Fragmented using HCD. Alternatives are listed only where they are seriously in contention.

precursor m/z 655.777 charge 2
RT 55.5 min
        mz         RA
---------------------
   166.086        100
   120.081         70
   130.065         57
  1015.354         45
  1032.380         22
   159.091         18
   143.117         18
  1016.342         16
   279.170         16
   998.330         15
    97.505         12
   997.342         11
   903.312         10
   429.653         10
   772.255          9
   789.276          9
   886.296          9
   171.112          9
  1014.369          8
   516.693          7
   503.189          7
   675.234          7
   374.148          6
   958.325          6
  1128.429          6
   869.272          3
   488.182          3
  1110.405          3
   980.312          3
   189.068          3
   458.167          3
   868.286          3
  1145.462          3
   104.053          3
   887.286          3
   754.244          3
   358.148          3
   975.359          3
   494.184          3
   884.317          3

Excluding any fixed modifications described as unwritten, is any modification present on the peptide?
No.

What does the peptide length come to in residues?
It contains 12 residues.

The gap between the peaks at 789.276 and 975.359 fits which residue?
The residue matching the gap of 186.083 is tryptophan (W), residue mass 186.079.

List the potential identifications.
MGDNEGANWGIF
Probability correct: 99%
Alternative assignments: -

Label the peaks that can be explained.
y1 at 166.09, immonium F at 120.08, b10-NH3 at 1015.35, b10 at 1032.38, immonium W at 159.09, int. GI-CO at 143.12, y2 at 279.17, b8-NH3 at 772.26, b8 at 789.28, int. GI at 171.11, b10-H2O at 1014.37, b7 at 675.23, b9-NH3 at 958.33, b11-NH3 at 1128.43, b2 at 189.07, b11 at 1145.46, immonium M at 104.05, int. NWG at 358.15, b9 at 975.36

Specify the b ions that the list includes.
b2, b7, b8, b9, b10 and b11.

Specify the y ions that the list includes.
y1 and y2.

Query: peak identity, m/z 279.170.
The annotation at m/z 279.170 is y2, which stands for the last 2 residues (IF), charge 1+.